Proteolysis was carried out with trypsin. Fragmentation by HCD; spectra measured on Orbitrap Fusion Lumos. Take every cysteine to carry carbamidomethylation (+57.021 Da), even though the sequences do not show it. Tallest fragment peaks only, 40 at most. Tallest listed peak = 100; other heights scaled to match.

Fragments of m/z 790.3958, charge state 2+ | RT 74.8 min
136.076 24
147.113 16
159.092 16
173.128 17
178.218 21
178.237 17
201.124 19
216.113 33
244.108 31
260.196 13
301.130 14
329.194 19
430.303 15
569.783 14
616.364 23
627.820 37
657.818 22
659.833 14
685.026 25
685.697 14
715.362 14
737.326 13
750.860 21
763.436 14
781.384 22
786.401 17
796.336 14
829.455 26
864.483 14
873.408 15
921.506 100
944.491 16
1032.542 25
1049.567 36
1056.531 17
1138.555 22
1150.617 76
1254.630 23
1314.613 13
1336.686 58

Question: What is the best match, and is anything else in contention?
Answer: GWGETQGTFGEGLLK, 0.99

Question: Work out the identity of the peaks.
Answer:
- 147.113: y1
- 159.092: immonium W
- 216.113: a2
- 244.108: b2
- 260.196: y2
- 301.130: b3
- 430.303: y4
- 616.364: y6
- 659.833: y13-H2O++
- 763.436: y7
- 781.384: parent-H2O++
- 864.483: y8
- 921.506: y9
- 1032.542: y10-NH3
- 1049.567: y10
- 1150.617: y11
- 1336.686: y13

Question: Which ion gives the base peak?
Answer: The ion at m/z 921.506 is y9, corresponding to the last 9 residues (GTFGEGLLK), charge 1+.